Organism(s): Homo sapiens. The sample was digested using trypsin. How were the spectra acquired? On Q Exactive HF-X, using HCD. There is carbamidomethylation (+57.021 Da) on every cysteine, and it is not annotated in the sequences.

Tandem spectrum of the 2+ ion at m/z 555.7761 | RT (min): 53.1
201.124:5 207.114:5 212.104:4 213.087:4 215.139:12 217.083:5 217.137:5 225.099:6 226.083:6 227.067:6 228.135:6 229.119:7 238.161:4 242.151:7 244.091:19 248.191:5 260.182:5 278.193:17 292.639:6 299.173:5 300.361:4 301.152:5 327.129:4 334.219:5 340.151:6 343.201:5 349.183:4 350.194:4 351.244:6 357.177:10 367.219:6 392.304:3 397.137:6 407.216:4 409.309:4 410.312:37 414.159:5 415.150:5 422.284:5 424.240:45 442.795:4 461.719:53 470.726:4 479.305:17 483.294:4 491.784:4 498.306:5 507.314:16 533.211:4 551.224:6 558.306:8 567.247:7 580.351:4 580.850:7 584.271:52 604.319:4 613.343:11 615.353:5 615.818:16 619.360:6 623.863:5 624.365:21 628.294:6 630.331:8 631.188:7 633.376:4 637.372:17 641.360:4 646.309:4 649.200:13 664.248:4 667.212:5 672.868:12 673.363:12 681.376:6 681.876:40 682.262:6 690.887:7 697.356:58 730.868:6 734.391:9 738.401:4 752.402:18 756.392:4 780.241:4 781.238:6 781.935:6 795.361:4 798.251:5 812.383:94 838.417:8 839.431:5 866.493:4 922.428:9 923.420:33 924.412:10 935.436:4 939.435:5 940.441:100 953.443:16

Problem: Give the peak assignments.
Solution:
m/z 367.219: y2
m/z 424.240: y3
m/z 584.271: y4
m/z 292.639: y4²⁺
m/z 697.356: y5
m/z 349.183: y5²⁺
m/z 812.383: y6
m/z 940.441: y7
m/z 470.726: y7²⁺
m/z 299.173: b3
m/z 350.194: y2-NH3
m/z 407.216: y3-NH3
m/z 567.247: y4-NH3
m/z 795.361: y6-NH3
m/z 922.428: y7-H2O
m/z 923.420: y7-NH3
m/z 461.719: y7-H2O²⁺
m/z 201.124: int DL-CO
m/z 228.135: int VQ
m/z 229.119: int DL
m/z 244.091: int QD
m/z 357.177: int QDL

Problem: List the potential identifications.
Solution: AVQDLCGWR(+6.02) (99%)

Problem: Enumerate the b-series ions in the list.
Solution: b3.

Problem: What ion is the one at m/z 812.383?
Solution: The m/z 812.383 peak is y6, meaning the last 6 residues (DLCGWR), charge 1+.

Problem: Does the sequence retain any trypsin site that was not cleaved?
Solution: It has none.

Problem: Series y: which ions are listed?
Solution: y2, y3, y4, y5, y6 and y7.